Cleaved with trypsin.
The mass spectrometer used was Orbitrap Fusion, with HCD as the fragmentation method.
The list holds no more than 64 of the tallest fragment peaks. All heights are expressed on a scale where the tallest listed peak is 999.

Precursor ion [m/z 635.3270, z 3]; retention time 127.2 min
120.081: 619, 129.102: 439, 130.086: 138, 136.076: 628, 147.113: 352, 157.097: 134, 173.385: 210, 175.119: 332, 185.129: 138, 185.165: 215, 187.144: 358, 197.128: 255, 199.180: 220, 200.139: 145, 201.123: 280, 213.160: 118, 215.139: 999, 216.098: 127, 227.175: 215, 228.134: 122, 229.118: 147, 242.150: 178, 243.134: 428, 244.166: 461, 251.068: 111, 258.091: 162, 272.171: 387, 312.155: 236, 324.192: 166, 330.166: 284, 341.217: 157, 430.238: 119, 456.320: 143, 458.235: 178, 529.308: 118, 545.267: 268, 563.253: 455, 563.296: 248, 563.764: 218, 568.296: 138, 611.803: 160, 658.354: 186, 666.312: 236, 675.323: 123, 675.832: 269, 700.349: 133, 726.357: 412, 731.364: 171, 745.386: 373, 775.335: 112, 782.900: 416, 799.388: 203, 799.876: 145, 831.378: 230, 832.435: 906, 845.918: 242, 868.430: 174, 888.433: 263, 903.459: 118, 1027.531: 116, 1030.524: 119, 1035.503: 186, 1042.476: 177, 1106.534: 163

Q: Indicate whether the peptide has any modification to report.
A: None to report.

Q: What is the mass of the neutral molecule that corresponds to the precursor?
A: Subtract 1.00728 from the m/z and multiply the result by 3: 1902.959 Da.

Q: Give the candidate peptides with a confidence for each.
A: LTDLLQNAFTSHPQYR
Match confidence: 0.99

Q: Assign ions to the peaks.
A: imm. F at 120.081 | imm. Y at 136.076 | y1 at 175.119 | a2 at 187.144 | b2-H2O at 197.128 | b2 at 215.139 | b3-H2O at 312.155 | b3 at 330.166 | y4 at 563.296 | y11-NH3²⁺ at 666.312 | y5 at 700.349 | y12²⁺ at 731.364 | y7 at 888.433 | y8 at 1035.503 | y9 at 1106.534